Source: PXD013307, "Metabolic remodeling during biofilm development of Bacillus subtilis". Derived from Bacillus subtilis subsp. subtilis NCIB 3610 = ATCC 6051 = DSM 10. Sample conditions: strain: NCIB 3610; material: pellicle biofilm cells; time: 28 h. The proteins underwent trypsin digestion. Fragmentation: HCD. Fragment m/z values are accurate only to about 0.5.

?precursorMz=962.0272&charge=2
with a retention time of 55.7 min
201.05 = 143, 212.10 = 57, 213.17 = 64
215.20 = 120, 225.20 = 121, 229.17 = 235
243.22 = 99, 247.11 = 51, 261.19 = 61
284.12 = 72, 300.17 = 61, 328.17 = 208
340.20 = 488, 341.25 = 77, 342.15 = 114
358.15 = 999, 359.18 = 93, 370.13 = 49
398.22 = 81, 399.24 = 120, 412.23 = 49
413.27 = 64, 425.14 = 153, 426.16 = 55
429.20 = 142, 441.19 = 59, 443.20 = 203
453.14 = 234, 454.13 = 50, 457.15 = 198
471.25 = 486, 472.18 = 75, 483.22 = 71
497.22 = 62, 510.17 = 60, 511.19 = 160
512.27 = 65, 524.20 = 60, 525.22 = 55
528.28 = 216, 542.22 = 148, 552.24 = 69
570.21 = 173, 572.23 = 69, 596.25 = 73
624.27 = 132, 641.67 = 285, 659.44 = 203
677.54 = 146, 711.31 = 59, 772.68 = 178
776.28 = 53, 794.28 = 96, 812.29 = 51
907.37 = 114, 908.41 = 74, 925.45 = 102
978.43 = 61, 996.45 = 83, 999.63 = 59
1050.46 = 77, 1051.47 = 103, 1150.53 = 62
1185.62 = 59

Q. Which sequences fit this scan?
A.
1. EIDLVAPGENILSTLPNK [probable]

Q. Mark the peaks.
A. 261.19 [y(2)] | 572.23 [y(5)] | 659.44 [y(6)] | 772.68 [y(7)] | 999.63 [y(9)] | 1185.62 [y(11)] | 677.54 [y(13)++] | 243.22 [b(2)] | 570.21 [b(5)] | 225.20 [b(2)-H2O] | 552.24 [b(5)-H2O] | 215.20 [a(2)] | 443.20 [a(4)] | 542.22 [a(5)] | 340.20 [b(3)-H2O or y(3)-H2O] | 358.15 [y(3) or b(3)] | 453.14 [b(4)-H2O or y(4)-H2O] | 471.25 [y(4) or b(4)]

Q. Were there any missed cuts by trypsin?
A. No site was missed.

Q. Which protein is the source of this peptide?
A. Major intracellular serine protease (isp, P11018), residues 220 to 237.